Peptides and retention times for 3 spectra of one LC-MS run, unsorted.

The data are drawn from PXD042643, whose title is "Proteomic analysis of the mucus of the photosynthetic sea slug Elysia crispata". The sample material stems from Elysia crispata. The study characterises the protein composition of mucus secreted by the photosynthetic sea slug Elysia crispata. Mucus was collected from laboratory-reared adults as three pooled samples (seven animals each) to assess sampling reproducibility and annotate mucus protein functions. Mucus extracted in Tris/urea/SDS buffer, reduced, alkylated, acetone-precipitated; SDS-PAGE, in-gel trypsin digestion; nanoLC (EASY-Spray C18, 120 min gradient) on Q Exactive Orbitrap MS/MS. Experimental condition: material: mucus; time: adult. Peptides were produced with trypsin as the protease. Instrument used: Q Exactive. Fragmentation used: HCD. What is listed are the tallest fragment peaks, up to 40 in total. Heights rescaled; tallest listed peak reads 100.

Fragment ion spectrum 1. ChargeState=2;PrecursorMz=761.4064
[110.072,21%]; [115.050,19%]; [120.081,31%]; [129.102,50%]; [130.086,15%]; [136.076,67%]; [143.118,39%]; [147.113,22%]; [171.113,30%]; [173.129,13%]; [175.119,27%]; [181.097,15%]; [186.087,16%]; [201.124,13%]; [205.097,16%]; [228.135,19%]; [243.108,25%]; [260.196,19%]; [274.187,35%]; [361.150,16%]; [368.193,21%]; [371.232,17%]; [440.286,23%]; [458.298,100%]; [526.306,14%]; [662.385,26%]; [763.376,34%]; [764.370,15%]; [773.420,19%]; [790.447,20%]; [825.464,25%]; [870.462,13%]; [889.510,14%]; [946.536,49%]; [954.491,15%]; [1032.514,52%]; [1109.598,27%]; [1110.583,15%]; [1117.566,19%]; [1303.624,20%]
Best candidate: GLGGQYGVQGFPTIK (firm)
Annotation:
115.050,internal-GG
120.081,imm F
129.102,y1-H2O
130.086,y1-NH3
136.076,imm Y
143.118,a2
147.113,y1
171.113,b2
186.087,internal-GQ
205.097,internal-GF
228.135,b3
243.108,internal-GGQ
260.196,y2
440.286,y4-H2O
458.298,y4
662.385,y6
773.420,y7-NH3
790.447,y7
889.510,y8
946.536,y9
1109.598,y10
Elution time: 52.8 minutes

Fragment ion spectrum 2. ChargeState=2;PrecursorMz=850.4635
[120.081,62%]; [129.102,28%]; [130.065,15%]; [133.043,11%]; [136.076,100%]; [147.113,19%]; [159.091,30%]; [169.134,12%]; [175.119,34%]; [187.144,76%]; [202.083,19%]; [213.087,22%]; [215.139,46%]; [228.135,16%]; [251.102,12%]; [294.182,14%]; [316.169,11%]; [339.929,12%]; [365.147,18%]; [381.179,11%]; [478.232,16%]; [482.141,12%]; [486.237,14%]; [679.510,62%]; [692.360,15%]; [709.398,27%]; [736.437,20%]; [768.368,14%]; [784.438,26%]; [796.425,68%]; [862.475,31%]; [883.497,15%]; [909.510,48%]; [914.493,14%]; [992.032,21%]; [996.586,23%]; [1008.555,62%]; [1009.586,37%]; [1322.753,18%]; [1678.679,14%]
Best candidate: TLYSNIVLSGGSTLFK (firm)
Annotation:
120.081,imm F
129.102,y1-H2O
136.076,imm Y
147.113,y1
187.144,a2
202.083,internal-SN
215.139,b2
228.135,internal-NI
251.102,internal-YS
294.182,y2
365.147,internal-YSN
478.232,internal-LYSN
692.360,b6
709.398,y7
796.425,y8
909.510,y9
1008.555,y10
1322.753,y13
Elution time: 71.0 minutes

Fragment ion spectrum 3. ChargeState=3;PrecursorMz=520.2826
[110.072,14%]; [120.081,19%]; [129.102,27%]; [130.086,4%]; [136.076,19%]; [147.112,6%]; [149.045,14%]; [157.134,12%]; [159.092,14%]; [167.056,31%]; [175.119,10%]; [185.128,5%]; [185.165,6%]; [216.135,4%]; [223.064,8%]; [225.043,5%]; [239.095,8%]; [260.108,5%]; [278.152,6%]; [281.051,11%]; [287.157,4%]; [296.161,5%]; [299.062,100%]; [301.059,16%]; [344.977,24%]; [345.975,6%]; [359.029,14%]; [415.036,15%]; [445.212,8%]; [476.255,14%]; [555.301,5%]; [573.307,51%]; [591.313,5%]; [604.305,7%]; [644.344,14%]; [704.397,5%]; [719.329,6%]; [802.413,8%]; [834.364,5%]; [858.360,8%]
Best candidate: MQKEITALAPPTMK (firm)
Annotation:
129.102,y1-H2O
130.086,y1-NH3
147.112,y1
260.108,b2
278.152,y2
287.157,y5²⁺
296.161,internal-PPT
476.255,y4
555.301,y5-H2O
573.307,y5
644.344,y6
802.413,b7
Elution time: 35.1 minutes